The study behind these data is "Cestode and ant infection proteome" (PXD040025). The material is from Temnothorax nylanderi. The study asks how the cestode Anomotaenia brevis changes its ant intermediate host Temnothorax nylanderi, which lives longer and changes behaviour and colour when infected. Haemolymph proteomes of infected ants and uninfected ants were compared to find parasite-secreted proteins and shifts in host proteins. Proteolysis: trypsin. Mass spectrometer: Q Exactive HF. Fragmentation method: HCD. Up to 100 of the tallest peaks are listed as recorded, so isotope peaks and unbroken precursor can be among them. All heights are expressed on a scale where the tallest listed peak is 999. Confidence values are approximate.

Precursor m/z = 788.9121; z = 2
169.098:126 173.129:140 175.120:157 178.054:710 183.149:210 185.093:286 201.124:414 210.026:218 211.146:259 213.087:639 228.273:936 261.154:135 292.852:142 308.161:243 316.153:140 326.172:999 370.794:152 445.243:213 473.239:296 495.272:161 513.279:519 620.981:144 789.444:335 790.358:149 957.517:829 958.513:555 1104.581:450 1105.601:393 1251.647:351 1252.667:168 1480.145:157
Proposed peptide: DPLFFPSFIHTQK
Conf.: highly likely, 90%
PTMs: none; Theoretical neutral mass: 1575.8086 Da; Precursor mass error: +0.7 ppm; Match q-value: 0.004; Stretches of unproven order: D1-P2, P6-I9, H10-K13
What each peak is: 183.149 (internal PL-CO) | 185.093 (a2) | 211.146 (internal PL) | 213.087 (b2) | 308.161 (b3-H2O) | 326.172 (b3) | 445.243 (a4) | 473.239 (b4) | 495.272 (y4-H2O) | 513.279 (y4) | 957.517 (y8) | 958.513 (y8 M+1) | 1104.581 (y9) | 1251.647 (y10)